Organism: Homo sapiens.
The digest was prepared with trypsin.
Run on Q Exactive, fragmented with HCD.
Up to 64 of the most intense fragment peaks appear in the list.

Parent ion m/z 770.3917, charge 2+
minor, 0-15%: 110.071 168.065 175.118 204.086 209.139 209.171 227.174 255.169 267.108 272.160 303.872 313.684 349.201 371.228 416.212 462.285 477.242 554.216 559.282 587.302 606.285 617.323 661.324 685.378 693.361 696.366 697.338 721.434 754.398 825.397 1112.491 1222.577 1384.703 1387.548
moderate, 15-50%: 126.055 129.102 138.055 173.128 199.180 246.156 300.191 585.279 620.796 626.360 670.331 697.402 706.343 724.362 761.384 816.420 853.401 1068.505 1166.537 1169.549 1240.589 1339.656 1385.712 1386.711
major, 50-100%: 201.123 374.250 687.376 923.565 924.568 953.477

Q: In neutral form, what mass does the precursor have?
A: Neutral mass = 2 × (m/z − 1.00728) = 1538.769 Da.

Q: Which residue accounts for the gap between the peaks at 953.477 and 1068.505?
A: The gap is 115.028, which matches aspartate (D), residue mass 115.027.

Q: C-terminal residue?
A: K, lysine.

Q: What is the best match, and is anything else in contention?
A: SIVATDHEPTDARK - 0.99

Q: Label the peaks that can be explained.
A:
374.250 y3
687.376 y6
816.420 y7
953.477 y8
477.242 y8^2
1068.505 y9
1169.549 y10
585.279 y10^2
1240.589 y11
620.796 y11^2
1339.656 y12
670.331 y12^2
201.123 b2
300.191 b3
371.228 b4
587.302 b6
724.362 b7
853.401 b8
1166.537 b11
697.338 b13^2
129.102 y1-18
1222.577 y11-18
661.324 y12-18^2
706.343 b7-18
173.128 a2
696.366 a7
761.384 p-18^2
267.108 internal HE
272.160 internal VAT
110.071 Imm-H

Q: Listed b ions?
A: b2, b3, b4, b6, b7, b8, b11 and b13.

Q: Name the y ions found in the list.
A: y3, y6, y7, y8, y9, y10, y11 and y12.